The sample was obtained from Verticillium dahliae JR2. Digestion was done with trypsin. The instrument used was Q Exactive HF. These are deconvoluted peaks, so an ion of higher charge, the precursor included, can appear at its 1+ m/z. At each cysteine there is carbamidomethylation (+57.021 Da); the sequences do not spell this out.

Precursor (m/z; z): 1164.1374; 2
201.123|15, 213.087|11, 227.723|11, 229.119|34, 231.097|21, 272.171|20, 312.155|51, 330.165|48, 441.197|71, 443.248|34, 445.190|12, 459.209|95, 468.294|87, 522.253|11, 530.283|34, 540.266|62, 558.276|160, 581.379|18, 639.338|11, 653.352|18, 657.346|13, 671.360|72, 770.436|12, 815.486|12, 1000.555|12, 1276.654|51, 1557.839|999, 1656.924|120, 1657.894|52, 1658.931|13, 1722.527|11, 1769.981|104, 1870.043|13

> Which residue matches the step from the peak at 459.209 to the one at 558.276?
The step is 99.067; valine (V) has residue mass 99.068 and matches it.

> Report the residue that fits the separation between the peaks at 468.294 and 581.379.
Gap: 113.085 | Match: leucine or isoleucine (L/I) | Residue mass: 113.084

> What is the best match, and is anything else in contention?
DLTEVIVPAIFENAAYIPVPR 0.99

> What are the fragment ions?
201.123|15 [a2], 213.087|11 [TE-H2O internal], 227.723|11 [n/a], 229.119|34 [b2], 231.097|21 [TE internal], 272.171|20 [y2], 312.155|51 [b3-H2O], 330.165|48 [b3], 441.197|71 [b4-H2O], 443.248|34 [LTEV internal], 445.190|12 [n/a], 459.209|95 [b4], 468.294|87 [y4], 522.253|11 [n/a], 530.283|34 [a5], 540.266|62 [b5-H2O], 558.276|160 [b5], 581.379|18 [y5], 639.338|11 [n/a], 653.352|18 [b6-H2O], 657.346|13 [n/a], 671.360|72 [b6], 770.436|12 [b7], 815.486|12 [y7], 1000.555|12 [y9], 1276.654|51 [y11], 1557.839|999 [y14], 1656.924|120 [y15], 1657.894|52 [n/a], 1658.931|13 [n/a], 1722.527|11 [n/a], 1769.981|104 [y16], 1870.043|13 [n/a]

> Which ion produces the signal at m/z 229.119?
The ion b2 gives the peak at m/z 229.119; it corresponds to the first 2 residues (DL), charge 1+.

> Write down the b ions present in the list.
b2, b3, b4, b5, b6 and b7.

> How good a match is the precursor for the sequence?
Referenced to the computed m/z of 1164.1359, the error is +1.3 ppm.

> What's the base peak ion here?
The ion y14 accounts for m/z 1557.839: the last 14 residues (PAIFENAAYIPVPR), charge 1+.